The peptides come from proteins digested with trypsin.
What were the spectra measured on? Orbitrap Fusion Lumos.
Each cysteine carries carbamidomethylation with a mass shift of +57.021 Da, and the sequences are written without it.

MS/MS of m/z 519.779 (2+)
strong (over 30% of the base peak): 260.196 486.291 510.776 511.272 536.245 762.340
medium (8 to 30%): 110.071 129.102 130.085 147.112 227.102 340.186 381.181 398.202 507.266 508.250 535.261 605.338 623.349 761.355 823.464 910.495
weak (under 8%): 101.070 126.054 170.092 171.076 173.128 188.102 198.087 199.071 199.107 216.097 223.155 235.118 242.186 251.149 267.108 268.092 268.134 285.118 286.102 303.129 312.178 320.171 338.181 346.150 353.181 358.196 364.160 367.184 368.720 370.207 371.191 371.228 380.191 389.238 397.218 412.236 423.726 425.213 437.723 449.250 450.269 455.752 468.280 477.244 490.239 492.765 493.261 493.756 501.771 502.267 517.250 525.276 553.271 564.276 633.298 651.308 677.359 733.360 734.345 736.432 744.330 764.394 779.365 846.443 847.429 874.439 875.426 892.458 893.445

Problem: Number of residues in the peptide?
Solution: The peptide is 9 residues long.

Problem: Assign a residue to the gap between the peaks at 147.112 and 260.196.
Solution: Between the peaks lies a gap of 113.084, matching leucine or isoleucine (L/I), for which the residue mass is 113.084.

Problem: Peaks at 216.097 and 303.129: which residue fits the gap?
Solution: The spacing of 87.032 matches serine (S), whose residue mass is 87.032.

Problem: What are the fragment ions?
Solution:
m/z 147.112: y1
m/z 260.196: y2
m/z 389.238: y3
m/z 486.291: y4
m/z 623.349: y5
m/z 312.178: y5 2+
m/z 736.432: y6
m/z 368.720: y6 2+
m/z 823.464: y7
m/z 412.236: y7 2+
m/z 910.495: y8
m/z 455.752: y8 2+
m/z 216.097: b2
m/z 303.129: b3
m/z 553.271: b5
m/z 779.365: b7
m/z 129.102: y1-H2O
m/z 130.085: y1-NH3
m/z 242.186: y2-H2O
m/z 371.228: y3-H2O
m/z 468.280: y4-H2O
m/z 605.338: y5-H2O
m/z 198.087: b2-H2O
m/z 199.071: b2-NH3
m/z 285.118: b3-H2O
m/z 286.102: b3-NH3
m/z 398.202: b4-H2O
m/z 535.261: b5-H2O
m/z 536.245: b5-NH3
m/z 268.134: b5-H2O 2+
m/z 633.298: b6-NH3
m/z 761.355: b7-H2O
m/z 762.340: b7-NH3
m/z 381.181: b7-H2O 2+
m/z 874.439: b8-H2O
m/z 875.426: b8-NH3
m/z 437.723: b8-H2O 2+
m/z 101.070: a1
m/z 188.102: a2
m/z 525.276: a5
m/z 510.776: parent-H2O 2+
m/z 511.272: parent-NH3 2+
m/z 199.107: internal PE-CO
m/z 223.155: internal LH-CO
m/z 227.102: internal PE
m/z 235.118: internal HP
m/z 251.149: internal LH
m/z 320.171: internal SLH-H2O
m/z 338.181: internal SLH
m/z 340.186: internal PEI
m/z 346.150: internal HPE-H2O
m/z 364.160: internal HPE
m/z 425.213: internal SSLH
m/z 477.244: internal LHPE
m/z 110.071: immonium H

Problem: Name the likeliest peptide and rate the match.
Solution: QSSLHPEIK (0.99)